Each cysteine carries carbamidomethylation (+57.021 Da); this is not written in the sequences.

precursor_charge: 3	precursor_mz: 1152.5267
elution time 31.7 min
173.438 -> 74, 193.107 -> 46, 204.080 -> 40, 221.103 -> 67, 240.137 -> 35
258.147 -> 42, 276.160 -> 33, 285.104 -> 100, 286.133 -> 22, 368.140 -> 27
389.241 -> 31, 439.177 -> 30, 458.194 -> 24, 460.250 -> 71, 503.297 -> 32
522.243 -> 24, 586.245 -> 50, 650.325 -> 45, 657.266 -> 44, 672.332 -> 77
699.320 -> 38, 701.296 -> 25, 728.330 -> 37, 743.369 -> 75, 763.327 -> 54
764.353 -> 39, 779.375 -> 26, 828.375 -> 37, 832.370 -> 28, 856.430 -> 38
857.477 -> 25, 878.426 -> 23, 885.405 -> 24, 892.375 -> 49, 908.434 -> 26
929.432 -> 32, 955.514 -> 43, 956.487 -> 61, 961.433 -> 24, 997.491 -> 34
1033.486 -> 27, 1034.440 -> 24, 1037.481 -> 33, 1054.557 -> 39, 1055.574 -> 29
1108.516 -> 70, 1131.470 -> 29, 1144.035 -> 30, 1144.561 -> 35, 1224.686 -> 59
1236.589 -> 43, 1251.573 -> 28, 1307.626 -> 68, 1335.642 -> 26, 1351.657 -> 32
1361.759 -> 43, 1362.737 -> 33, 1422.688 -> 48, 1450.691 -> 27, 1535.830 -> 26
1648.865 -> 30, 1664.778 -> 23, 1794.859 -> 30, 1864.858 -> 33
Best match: HM[Oxidation]M[Oxidation]AFIEQEANEKAEEIDAKAEEEFNIEK
Assignment confidence: fairly high, 90%
Mods: oxidation on M2 and oxidation on M3
Calculated mass: 3454.5545 Da
Share of listed intensity explained: 36%
Backbone bonds with an ion: 13 of 28
Measured neutral mass: 3454.558 Da
Annotated peaks: 221.103: b2-64 | 258.147: y2-18 | 276.160: y2 | 285.104: b2 | 368.140: b3-64 | 389.241: y3 | 439.177: b4-64 | 586.245: b5-64 | 763.327: b6 | 828.375: b7-64 | 892.375: b7 | 908.434: y7 | 1037.481: y8 | 1108.516: y9 | 1131.470: b9-18 | 1236.589: y10 | 1307.626: y11 | 1422.688: y12 | 1664.778: y14 | 1864.858: y16

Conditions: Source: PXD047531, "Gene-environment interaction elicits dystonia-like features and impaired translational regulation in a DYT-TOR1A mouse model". The sample analysed here came from Mus musculus. Sample conditions: material: cerebral cortex; treatment: naive (no nerve injury); fraction: 5. The proteins were cleaved with trypsin. Data were collected with HCD fragmentation on Orbitrap Fusion.